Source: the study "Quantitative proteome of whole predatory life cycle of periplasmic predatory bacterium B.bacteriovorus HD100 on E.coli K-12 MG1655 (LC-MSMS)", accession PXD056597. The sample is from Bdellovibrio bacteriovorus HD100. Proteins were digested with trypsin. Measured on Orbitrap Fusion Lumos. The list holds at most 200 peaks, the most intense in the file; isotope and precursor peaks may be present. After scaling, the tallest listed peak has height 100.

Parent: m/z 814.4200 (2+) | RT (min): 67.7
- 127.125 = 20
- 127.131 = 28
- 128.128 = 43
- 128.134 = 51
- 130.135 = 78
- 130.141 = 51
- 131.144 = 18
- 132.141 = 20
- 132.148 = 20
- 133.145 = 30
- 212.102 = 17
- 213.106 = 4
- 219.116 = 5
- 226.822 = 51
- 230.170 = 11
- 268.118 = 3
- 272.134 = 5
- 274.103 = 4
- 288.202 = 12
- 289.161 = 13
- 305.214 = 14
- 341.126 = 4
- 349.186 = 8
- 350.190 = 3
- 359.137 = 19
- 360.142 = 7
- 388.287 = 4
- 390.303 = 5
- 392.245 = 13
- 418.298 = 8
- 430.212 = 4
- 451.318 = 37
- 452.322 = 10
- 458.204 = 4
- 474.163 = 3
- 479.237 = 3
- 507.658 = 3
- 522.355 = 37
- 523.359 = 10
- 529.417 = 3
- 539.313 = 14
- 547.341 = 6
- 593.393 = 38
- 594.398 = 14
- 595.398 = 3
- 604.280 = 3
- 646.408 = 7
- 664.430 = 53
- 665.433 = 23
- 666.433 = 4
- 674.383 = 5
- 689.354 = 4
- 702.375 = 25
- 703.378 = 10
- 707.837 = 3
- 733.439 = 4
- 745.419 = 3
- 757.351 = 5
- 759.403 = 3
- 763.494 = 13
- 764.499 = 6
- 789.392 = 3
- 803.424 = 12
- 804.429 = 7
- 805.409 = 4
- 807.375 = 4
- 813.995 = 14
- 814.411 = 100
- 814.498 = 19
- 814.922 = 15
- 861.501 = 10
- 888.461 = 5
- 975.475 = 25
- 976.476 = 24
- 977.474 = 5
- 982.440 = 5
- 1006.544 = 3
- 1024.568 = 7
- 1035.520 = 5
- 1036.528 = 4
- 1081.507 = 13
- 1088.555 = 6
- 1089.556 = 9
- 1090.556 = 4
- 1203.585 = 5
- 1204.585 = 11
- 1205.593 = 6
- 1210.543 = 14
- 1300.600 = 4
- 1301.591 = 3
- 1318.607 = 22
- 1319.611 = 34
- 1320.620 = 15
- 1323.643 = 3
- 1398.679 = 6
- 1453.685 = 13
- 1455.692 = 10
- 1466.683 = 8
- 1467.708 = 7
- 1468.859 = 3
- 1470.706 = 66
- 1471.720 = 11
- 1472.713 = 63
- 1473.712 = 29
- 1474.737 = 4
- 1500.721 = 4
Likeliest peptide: (tmtpro)-IEVSQYWENR
Estimated probability: 0.90
Modified residues: a TMTpro tag on the N-terminus; Formula: C67[13C]7H111N17[15N]2O22; Monoisotopic mass: 1626.8327 Da; Bonds covered: 7 of 9; From protein: Secreted trypsin-like serine protease (Bd3481, Q6MHQ9); Protein positions: 142-151; Taxon: Bdellovibrio bacteriovorus; Residues the ladder does not order: W7-E8, N9-R10
Peak assignments: y2 at 289.161 | y4 at 604.280 | y7 at 982.440 | y8 at 1081.507 | y9 at 1210.543 | b1 at 418.298 | b2 at 547.341 | b3 at 646.408 | b4 at 733.439 | b5 at 861.501 | b6 at 1024.568 | y2-NH3 at 272.134 | b6-H2O at 1006.544 | a1 at 390.303 | prec-H2O^2 at 805.409 | tag ion at 305.214 | reporter at 127.125 | reporter at 127.131 | reporter at 128.128 | reporter at 128.134 | reporter at 130.135 | reporter at 130.141 | reporter at 131.144 | reporter at 132.141 | reporter at 132.148 | reporter at 133.145
Further peaks fit a co-eluting peptide: (tmtpro)-SFYTGDLDDPNM(ox)VAAAK(tmtpro), charge 3, m/z 813.75; its peaks: y1 at 451.318 | y2 at 522.355 | b2 at 539.313 | y3 at 593.393 | y4 at 664.430 | b3 at 702.375 | y5 at 763.494 | b4 at 803.424 | b6 at 975.475 | b7 at 1088.555 | b8 at 1203.585 | b9 at 1318.607